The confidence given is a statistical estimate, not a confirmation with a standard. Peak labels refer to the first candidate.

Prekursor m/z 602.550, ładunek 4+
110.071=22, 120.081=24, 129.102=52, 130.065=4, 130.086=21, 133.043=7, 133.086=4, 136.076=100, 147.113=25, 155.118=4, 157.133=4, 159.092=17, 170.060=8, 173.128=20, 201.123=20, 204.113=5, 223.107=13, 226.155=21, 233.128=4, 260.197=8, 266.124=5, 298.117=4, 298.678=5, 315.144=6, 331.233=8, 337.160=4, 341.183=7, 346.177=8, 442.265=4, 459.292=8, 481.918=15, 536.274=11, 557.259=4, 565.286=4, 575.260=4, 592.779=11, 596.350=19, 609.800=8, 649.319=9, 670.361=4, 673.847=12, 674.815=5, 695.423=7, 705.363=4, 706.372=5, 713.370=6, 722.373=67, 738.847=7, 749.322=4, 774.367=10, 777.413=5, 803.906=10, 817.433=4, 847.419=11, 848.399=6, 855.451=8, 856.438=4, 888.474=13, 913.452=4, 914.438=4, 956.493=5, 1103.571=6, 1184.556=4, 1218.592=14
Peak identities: 147.113 (y1 +K), 260.197 (y2 +L), 331.233 (y3 +A), 459.292 (y4 +Q), 596.350 (y5 +H), 298.678 (y5++), 695.423 (y6 +V), 855.451 (y7 +C[Carbamidomethyl]), 956.493 (y8 +T), 1103.571 (y9 +F), 1218.592 (y10 +D), 609.800 (y10++), 673.847 (y11++ +K), 722.373 (y12++ +P), 481.918 (y12+++), 803.906 (y13++ +Y), 536.274 (y13+++), 847.419 (y14++ +S), 565.286 (y14+++), 129.102 (y1-H2O), 130.086 (y1-NH3), 442.265 (y4-NH3), 713.370 (y12-H2O++), 173.128 (int. SI-CO), 201.123 (int. SI), 226.155 (int. PK), 266.124 (int. HQ), 337.160 (int. HQA), 341.183 (int. PKD), 110.071 (imm. H), 120.081 (imm. F), 133.043 (imm. C(cam)), 136.076 (imm. Y)
Match: [Carbamyl]-N[Deamidated]LESILSYPKDFTC[Carbamidomethyl]VHQALK [0.55]; else [Carbamyl]-NLESILSYPKDFTC[Carbamidomethyl]VHQALK with an M+1 precursor [0.30]
Protein's organism: Homo sapiens
Precursor neutral mass: 2406.171 Da

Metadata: The sample was sourced from Homo sapiens. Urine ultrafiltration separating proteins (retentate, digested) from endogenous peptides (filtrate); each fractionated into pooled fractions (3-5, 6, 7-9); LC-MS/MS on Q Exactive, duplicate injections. Sample details: material: urine; clinical group: healthy; extract: protein fraction (ultrafiltration retentate, digested); fraction: fraction 7-9; method: LC-MS/MS, Q Exactive. Precursor fragmentation: HCD.